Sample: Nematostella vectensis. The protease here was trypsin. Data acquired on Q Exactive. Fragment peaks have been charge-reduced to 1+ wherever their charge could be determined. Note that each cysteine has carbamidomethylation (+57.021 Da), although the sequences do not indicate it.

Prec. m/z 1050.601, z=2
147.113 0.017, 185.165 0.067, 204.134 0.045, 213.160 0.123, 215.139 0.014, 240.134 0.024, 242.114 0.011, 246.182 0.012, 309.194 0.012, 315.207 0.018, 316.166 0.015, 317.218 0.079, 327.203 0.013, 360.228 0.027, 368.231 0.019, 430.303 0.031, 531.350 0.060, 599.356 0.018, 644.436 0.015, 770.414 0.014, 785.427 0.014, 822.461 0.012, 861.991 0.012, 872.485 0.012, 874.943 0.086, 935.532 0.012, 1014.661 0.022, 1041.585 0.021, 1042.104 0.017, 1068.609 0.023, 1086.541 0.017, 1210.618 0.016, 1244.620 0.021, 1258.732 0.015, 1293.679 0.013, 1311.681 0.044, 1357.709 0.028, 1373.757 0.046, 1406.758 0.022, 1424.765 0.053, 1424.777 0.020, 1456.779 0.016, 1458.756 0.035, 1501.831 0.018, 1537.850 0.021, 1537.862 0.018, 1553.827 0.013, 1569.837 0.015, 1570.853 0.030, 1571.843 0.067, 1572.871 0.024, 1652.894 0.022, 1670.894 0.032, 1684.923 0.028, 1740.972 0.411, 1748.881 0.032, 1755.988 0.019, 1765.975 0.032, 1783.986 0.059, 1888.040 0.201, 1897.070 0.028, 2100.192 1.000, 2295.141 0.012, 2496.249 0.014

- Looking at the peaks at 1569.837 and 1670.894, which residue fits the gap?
  The spacing comes out at 101.057. That corresponds to threonine (T), residue mass 101.048.

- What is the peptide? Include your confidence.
  IVFPAAKDEDKELITIIGK (confident, 99%)

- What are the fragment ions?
  2100.192: precursor | 1740.972: y16 | 1888.040: y17 | 213.160: b2 | 317.218: y3 | 185.165: a2 | 531.350: y5 | 1783.986: b16 | 1373.757: y12 | 204.134: y2 | 1765.975: b16-H2O | 1670.894: b15 | 430.303: y4 | 1897.070: b17 | 360.228: b3 | 240.134: PAA internal | 1572.871: y14 | 1014.661: y9 | 1652.894: b15-H2O | 1041.585: precursor-H2O++ | 368.231: PAAK internal | 1755.988: a16 | 1501.831: y13 | 599.356: b6 | 1042.104: precursor-NH3++ | 147.113: y1 | 1086.541: b10 | 1456.779: b13 | 1569.837: b14 | 644.436: y6 | 1258.732: y11 | 316.166: FPA internal | 785.427: b14++ | 215.139: IT internal | 935.532: y17-H2O++ | 861.991: y16-H2O++ | 822.461: y15++